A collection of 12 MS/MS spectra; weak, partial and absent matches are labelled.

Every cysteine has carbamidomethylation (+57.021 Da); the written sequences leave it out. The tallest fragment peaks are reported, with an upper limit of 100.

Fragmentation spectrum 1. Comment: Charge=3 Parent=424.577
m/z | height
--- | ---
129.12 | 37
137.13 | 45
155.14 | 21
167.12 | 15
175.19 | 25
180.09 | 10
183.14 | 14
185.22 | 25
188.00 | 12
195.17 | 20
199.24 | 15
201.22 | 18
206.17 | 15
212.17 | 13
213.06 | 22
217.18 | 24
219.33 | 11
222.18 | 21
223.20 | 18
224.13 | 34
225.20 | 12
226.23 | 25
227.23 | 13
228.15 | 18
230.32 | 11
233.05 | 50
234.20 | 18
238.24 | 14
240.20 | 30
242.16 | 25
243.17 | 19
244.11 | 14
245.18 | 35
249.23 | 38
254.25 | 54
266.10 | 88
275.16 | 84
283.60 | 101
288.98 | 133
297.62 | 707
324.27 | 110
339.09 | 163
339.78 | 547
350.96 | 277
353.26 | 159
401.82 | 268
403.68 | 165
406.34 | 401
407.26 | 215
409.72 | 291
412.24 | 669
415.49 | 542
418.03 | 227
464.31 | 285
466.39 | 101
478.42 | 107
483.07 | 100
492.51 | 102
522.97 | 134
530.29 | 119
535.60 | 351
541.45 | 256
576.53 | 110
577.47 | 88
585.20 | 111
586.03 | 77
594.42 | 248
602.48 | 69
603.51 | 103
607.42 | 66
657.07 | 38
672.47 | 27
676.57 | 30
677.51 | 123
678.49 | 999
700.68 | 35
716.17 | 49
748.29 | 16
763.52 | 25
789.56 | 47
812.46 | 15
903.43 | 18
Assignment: SK[Label:13C(6)15N(2)]ELQPDIPTK[Label:13C(6)15N(2)] (very strong, 98%)
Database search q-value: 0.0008; Species: Staphylococcus aureus; Precursor neutral mass: 1270.709 Da; Residues whose order the peaks leave open: S1-K2, E3-Q5, P6-T10
Fragment ions: 137.13 y1-H2O, 155.14 y1, 224.13 b2, 288.98 b5-H2O²⁺, 297.62 b5²⁺, 339.78 y6²⁺, 353.26 y3 or b3, 403.68 b7²⁺ or y7²⁺, 466.39 y4 or b4, 594.42 b5, 678.49 y6

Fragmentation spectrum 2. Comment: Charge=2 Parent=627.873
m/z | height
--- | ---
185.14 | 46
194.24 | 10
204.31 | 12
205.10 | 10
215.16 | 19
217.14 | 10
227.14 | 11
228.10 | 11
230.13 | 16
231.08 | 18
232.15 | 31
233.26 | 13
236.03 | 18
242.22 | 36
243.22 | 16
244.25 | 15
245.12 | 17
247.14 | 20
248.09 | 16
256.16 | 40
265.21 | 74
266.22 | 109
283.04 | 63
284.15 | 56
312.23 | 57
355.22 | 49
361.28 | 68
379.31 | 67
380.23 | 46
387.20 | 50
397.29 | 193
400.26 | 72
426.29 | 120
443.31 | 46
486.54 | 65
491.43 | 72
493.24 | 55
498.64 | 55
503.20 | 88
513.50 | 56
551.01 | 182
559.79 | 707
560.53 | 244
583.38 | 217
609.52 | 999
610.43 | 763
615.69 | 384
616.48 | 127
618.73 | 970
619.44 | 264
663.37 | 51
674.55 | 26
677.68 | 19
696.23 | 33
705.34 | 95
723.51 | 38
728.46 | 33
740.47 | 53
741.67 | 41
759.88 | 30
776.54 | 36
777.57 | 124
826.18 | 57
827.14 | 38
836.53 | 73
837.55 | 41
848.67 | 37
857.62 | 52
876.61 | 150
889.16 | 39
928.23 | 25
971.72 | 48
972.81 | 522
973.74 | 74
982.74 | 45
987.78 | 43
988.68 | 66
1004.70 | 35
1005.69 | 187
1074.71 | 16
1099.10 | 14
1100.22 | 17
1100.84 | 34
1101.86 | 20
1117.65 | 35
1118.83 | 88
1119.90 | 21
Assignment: K[Label:13C(6)15N(2)]LEVNVR[Label:13C(6)15N(4)]DQK[Label:13C(6)15N(2)] (very strong, 99%)
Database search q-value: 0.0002; Species: Staphylococcus aureus; Precursor neutral mass: 1253.731 Da; Residues whose order the peaks leave open: N5-R7, Q9-K10
Fragment ions: 265.21 y2-H2O, 266.22 y2-NH3, 361.28 b3-H2O, 379.31 b3, 503.20 y8²⁺, 551.01 b9²⁺ or y9-H2O²⁺, 559.79 y9²⁺, 618.73 precursor-H2O²⁺, 674.55 b6-NH3, 777.57 y6, 857.62 b7, 876.61 y7, 972.81 b8, 973.74 b8 13C, 988.68 y8-NH3, 1005.69 y8, 1118.83 y9, 1119.90 y9 13C

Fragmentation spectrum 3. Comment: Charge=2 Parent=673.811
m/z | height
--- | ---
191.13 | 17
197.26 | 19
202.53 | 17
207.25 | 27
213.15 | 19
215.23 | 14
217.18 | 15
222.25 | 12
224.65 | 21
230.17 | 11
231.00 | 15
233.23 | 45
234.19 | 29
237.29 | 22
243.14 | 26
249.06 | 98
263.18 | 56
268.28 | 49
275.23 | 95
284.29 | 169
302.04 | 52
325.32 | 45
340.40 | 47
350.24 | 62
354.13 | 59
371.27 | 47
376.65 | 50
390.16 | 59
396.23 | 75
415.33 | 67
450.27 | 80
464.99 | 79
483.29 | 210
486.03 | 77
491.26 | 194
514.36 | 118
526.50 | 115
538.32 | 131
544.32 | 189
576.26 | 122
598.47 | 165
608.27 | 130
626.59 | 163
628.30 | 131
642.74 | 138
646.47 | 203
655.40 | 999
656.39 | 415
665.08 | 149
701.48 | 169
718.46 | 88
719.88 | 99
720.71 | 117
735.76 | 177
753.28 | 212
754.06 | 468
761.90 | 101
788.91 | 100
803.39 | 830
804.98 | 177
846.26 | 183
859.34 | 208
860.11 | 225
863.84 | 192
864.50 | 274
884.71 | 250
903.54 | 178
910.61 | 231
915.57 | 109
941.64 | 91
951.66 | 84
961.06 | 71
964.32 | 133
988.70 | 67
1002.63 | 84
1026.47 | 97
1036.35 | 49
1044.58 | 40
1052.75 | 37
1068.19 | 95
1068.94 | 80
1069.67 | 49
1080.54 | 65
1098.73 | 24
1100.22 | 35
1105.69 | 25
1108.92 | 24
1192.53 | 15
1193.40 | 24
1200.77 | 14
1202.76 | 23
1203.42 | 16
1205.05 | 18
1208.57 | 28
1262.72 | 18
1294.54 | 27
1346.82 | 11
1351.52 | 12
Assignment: [Delta:H(2)C(2)]-YLSTPLYSFDD (strong, 90%)
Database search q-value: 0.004; Species: Staphylococcus aureus; Precursor neutral mass: 1345.607 Da; Residues whose order the peaks leave open: Y1-L2, P5-L6
Fragment ions: 249.06 y2, 275.23 a2, 390.16 b3, 396.23 y3, 483.29 y4, 491.26 b4, 628.30 y5-H2O, 665.08 precursor-H2O²⁺, 701.48 b6, 864.50 b7, 951.66 b8, 1026.47 y9-H2O, 1044.58 y9, 1080.54 b9-H2O, 1098.73 b9

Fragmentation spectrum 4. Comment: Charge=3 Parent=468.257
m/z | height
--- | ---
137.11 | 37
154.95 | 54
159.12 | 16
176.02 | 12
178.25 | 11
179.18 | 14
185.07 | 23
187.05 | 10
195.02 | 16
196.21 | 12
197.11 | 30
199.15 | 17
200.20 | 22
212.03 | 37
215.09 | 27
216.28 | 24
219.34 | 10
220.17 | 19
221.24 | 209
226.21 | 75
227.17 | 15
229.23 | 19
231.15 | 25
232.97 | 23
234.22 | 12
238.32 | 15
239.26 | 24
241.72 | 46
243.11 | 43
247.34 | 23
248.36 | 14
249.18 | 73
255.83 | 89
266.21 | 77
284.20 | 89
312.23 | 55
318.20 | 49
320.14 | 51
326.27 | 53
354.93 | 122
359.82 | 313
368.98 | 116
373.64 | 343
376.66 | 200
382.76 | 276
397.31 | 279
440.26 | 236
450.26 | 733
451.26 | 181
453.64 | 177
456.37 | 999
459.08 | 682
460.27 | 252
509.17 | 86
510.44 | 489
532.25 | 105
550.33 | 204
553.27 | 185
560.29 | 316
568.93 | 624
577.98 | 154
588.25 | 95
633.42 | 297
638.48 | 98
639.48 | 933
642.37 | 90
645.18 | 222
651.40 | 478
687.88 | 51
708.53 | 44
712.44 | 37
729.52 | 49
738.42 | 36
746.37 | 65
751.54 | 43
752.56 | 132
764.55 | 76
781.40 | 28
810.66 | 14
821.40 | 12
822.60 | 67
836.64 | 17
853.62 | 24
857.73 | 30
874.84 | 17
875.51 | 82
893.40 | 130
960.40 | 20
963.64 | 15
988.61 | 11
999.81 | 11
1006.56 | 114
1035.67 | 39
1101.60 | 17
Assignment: TFTAETLELLEK[Label:13C(6)15N(2)] (very strong, 99%)
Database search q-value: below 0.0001; Precursor neutral mass: 1401.749 Da; Residues whose order the peaks leave open: T1-F2, T3-E5, E11-K12
Fragment ions: 137.11 y1-H2O, 221.24 a2, 231.15 b2-H2O, 249.18 b2, 255.83 y4²⁺, 266.21 y2-H2O, 284.20 y2, 326.27 b6²⁺, 373.64 b7-H2O²⁺, 376.66 y6²⁺, 382.76 b7²⁺, 397.31 y3, 510.44 y4, 532.25 b5-H2O, 550.33 b5, 560.29 b10²⁺, 568.93 y10-H2O²⁺, 577.98 y10²⁺, 633.42 b6-H2O, 639.48 y5, 651.40 b6 or y11²⁺, 752.56 y6, 764.55 b7, 853.62 y7, 875.51 b8-H2O, 893.40 b8, 1006.56 b9, 1035.67 y9-H2O

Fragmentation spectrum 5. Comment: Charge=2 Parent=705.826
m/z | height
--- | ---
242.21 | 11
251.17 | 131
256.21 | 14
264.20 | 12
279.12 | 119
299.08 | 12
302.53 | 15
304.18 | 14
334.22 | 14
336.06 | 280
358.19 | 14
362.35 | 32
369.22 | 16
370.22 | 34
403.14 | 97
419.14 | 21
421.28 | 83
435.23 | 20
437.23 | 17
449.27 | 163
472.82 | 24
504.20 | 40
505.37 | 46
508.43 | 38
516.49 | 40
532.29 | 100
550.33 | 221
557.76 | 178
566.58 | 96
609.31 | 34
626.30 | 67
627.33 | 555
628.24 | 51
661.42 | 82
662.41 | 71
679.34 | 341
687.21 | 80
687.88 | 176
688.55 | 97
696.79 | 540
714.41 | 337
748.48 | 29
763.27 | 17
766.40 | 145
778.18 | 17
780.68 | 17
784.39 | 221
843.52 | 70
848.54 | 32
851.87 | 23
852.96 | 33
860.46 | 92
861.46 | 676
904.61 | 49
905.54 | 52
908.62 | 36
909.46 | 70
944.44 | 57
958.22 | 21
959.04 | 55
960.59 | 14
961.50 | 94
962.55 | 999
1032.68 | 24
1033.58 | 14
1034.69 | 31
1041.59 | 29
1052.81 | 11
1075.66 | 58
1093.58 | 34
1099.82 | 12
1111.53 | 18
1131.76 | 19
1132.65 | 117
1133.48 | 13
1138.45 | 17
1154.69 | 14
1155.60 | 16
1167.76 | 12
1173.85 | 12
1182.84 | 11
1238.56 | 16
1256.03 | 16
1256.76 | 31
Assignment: DYGLTFSPCNTK[Label:13C(6)15N(2)] (very strong, 99%)
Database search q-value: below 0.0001; Species: Staphylococcus aureus; Precursor neutral mass: 1409.637 Da; Residues whose order the peaks leave open: D1-Y2, P8-C9, T11-K12
Fragment ions: 251.17 a2, 256.21 y2, 279.12 b2, 336.06 b3, 370.22 y3, 421.28 a4, 449.27 b4, 472.82 y8-H2O²⁺, 532.29 b5-H2O, 550.33 b5, 609.31 y5-H2O, 627.33 y5, 628.24 y5 13C, 679.34 b6-H2O, 696.79 precursor-H2O²⁺, 714.41 y6, 766.40 b7-H2O, 784.39 b7, 843.52 y7-H2O, 861.46 y7, 944.44 y8-H2O, 962.55 y8, 1041.59 b9, 1075.66 y9, 1132.65 y10, 1133.48 y10 13C

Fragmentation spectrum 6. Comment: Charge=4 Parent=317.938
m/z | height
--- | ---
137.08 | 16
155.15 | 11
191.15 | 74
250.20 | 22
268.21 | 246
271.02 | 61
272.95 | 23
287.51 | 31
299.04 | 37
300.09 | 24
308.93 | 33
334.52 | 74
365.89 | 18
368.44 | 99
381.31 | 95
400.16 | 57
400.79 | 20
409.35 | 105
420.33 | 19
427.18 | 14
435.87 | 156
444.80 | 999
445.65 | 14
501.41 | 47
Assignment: GNK[Label:13C(6)15N(2)]DHVASALIK[Label:13C(6)15N(2)] (moderate, 80%); else none of these (very weak, 20%)
Precursor neutral mass: 1267.723 Da
Fragment ions: 191.15 y3²⁺, 250.20 y2-H2O, 268.21 y2, 381.31 y3, 409.35 b8²⁺, 435.87 b9-H2O²⁺, 444.80 b9²⁺, 501.41 b10²⁺

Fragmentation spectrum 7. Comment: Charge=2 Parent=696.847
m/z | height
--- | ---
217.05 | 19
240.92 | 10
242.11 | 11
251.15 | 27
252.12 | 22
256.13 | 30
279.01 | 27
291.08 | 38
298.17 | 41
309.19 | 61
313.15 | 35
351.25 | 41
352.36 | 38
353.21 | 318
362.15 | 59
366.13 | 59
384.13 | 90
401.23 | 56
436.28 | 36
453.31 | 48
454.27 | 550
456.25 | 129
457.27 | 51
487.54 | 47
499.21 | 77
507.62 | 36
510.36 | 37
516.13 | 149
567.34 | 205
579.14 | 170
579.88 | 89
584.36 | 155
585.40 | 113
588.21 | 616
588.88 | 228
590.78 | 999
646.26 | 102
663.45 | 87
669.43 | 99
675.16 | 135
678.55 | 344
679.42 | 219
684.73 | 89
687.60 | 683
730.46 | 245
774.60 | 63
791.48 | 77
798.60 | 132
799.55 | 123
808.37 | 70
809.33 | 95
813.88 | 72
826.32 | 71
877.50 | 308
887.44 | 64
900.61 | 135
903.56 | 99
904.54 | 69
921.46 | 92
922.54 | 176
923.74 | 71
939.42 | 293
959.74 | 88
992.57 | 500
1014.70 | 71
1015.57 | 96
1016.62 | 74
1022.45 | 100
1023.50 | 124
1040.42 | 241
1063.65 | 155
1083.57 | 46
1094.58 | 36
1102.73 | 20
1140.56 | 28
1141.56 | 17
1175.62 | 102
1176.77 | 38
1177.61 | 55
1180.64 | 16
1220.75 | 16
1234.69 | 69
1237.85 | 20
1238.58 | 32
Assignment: TGGNADFYITPTK[Label:13C(6)15N(2)] (very strong, 99%)
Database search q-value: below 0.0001; Species: Staphylococcus aureus; Precursor neutral mass: 1391.679 Da; Residues whose order the peaks leave open: T1-G2
Fragment ions: 256.13 y2, 313.15 b4-NH3, 353.21 y3, 384.13 b5-NH3, 401.23 b5, 436.28 y4-H2O, 454.27 y4, 499.21 b6-NH3, 516.13 b6, 567.34 y5, 646.26 b7-NH3, 687.60 precursor-H2O²⁺, 730.46 y6, 808.37 b8-H2O, 809.33 b8-NH3, 826.32 b8, 877.50 y7, 921.46 b9-H2O, 939.42 b9, 992.57 y8, 1022.45 b10-H2O, 1023.50 b10-NH3, 1040.42 b10, 1063.65 y9, 1177.61 y10, 1234.69 y11, 1238.58 b12

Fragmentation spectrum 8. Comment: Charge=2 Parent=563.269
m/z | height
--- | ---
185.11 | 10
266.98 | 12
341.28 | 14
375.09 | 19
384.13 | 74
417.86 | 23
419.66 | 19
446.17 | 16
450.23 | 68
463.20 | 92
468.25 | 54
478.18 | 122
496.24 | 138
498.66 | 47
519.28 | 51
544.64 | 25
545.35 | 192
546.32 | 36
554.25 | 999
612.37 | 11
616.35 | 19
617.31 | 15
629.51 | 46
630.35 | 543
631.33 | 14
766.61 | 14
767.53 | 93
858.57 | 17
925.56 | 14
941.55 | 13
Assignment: EASAHPSNFR[Label:13C(6)15N(4)] (very strong, 99%)
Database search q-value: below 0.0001; Species: Staphylococcus aureus; Precursor neutral mass: 1124.523 Da; Residues whose order the peaks leave open: S3-A4, P6-F9
Fragment ions: 185.11 y1, 384.13 y6²⁺, 463.20 y8²⁺, 468.25 a5, 478.18 b5-H2O, 496.24 b5, 498.66 y9²⁺, 554.25 precursor-H2O²⁺, 630.35 y5, 631.33 y5 13C, 767.53 y6

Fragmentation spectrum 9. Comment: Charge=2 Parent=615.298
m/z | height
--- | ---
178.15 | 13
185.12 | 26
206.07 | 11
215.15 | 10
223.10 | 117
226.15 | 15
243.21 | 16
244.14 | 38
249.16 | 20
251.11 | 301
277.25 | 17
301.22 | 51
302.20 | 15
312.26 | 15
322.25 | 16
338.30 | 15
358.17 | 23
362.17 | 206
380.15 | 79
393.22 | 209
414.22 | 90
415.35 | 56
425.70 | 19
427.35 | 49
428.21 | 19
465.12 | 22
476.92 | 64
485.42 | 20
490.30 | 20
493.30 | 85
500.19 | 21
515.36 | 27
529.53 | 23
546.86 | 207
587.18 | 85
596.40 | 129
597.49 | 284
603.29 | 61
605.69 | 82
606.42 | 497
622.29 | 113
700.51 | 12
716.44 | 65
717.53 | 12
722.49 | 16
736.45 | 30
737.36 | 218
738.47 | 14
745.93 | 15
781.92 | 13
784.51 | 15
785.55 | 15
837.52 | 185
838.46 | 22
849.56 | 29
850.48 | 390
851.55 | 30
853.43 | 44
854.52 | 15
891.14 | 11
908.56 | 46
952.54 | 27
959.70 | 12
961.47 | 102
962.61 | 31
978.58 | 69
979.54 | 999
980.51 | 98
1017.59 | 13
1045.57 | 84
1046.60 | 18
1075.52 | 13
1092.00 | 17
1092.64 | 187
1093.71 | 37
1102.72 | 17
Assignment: HLEIDNDAHR[Label:13C(6)15N(4)] (very strong, 99%)
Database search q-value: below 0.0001; Precursor neutral mass: 1228.581 Da; Residues whose order the peaks leave open: N6-D7
Fragment ions: 185.12 y1, 223.10 a2, 251.11 b2, 322.25 y2, 362.17 b3-H2O, 380.15 b3, 393.22 y3, 493.30 b4, 546.86 y9²⁺, 606.42 precursor-H2O²⁺, 622.29 y5, 737.36 y6, 738.47 y6 13C, 837.52 b7, 838.46 b7 13C, 850.48 y7, 851.55 y7 13C, 908.56 b8, 961.47 y8-H2O, 962.61 y8-H2O 13C, 979.54 y8, 980.51 y8 13C, 1045.57 b9, 1046.60 b9 13C, 1092.64 y9, 1093.71 y9 13C

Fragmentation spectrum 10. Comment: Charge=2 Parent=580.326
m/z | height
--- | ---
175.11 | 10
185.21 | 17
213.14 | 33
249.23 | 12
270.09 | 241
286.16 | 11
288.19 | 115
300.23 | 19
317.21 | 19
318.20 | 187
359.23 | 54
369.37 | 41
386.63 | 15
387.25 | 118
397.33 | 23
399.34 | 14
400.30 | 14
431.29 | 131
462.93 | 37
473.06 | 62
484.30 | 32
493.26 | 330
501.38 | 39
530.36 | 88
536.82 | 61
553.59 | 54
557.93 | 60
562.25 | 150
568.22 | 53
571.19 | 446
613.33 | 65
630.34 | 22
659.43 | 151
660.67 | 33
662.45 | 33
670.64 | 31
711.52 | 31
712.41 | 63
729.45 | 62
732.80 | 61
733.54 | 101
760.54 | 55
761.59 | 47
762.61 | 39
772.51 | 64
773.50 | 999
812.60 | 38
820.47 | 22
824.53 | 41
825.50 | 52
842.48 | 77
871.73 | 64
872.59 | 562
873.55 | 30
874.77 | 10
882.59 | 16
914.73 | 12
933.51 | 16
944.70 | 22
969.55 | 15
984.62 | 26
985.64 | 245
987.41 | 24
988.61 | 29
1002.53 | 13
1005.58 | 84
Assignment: SSLVNEVLYK[Label:13C(6)15N(2)] (very strong, 99%)
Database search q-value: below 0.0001; Species: Staphylococcus aureus; Precursor neutral mass: 1158.637 Da; Residues whose order the peaks leave open: none
Fragment ions: 175.11 b2, 270.09 b3-H2O, 288.19 b3, 300.23 y2-H2O, 318.20 y2, 359.23 a4, 369.37 b4-H2O, 387.25 b4, 431.29 y3, 484.30 b5-NH3, 493.26 y8²⁺, 501.38 b5, 530.36 y4, 536.82 y9²⁺, 571.19 precursor-H2O²⁺, 613.33 b6-NH3, 630.34 b6, 659.43 y5, 711.52 b7-H2O, 712.41 b7-NH3, 729.45 b7, 773.50 y6, 824.53 b8-H2O, 825.50 b8-NH3, 842.48 b8, 872.59 y7, 873.55 y7 13C, 985.64 y8, 988.61 b9-NH3, 1005.58 b9

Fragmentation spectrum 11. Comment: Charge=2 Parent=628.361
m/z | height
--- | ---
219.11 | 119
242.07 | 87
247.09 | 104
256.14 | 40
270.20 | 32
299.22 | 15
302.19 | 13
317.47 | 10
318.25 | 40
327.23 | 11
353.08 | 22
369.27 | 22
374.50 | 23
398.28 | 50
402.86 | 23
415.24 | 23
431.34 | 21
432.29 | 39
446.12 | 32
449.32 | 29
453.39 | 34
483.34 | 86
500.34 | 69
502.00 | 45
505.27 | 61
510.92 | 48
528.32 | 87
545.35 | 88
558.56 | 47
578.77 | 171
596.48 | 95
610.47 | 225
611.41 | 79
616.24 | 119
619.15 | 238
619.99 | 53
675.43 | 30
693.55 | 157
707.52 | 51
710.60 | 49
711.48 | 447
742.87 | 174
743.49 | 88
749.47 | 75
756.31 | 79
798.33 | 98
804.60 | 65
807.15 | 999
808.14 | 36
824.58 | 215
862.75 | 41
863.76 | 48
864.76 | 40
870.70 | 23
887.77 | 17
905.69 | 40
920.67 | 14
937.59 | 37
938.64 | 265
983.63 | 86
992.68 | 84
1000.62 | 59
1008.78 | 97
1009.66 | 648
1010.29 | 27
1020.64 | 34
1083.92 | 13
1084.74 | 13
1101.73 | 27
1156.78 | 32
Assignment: VFANLDLNITK[Label:13C(6)15N(2)] (very strong, 99%)
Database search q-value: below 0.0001; Species: Staphylococcus aureus; Precursor neutral mass: 1254.707 Da; Residues whose order the peaks leave open: none
Fragment ions: 219.11 a2, 247.09 b2, 256.14 y2, 318.25 b3, 369.27 y3, 415.24 b4-NH3, 432.29 b4, 483.34 y4, 528.32 b5-NH3, 545.35 b5, 578.77 y10²⁺, 596.48 y5, 693.55 y6-H2O, 711.48 y6, 824.58 y7, 920.67 y8-H2O, 938.64 y8, 983.63 b9-NH3, 992.68 y9-NH3, 1000.62 b9, 1009.66 y9, 1101.73 b10, 1156.78 y10

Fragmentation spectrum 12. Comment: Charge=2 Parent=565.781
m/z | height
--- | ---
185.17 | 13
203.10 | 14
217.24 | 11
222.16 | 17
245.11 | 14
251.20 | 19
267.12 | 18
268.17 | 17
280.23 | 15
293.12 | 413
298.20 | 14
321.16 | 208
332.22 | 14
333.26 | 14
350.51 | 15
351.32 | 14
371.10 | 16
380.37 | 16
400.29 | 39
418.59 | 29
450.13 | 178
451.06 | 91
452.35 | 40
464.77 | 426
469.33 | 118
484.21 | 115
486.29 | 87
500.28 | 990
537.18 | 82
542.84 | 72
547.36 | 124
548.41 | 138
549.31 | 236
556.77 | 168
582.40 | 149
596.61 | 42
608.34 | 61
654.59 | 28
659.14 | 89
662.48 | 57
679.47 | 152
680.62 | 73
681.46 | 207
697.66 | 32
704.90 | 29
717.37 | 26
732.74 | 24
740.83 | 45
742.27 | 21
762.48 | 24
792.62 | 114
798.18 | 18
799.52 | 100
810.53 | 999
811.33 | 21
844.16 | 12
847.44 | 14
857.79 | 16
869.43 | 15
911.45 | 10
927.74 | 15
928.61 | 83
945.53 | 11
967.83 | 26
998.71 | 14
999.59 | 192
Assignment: no peptide assigned
Precursor neutral mass: 1129.547 Da

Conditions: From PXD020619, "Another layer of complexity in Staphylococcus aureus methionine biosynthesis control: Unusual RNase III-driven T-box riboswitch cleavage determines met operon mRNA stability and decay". In terms of species, the sample is from Staphylococcus aureus subsp. aureus str. Newman. Proteolytic enzyme: trypsin. Expect fragment mass errors of up to 0.5 m/z.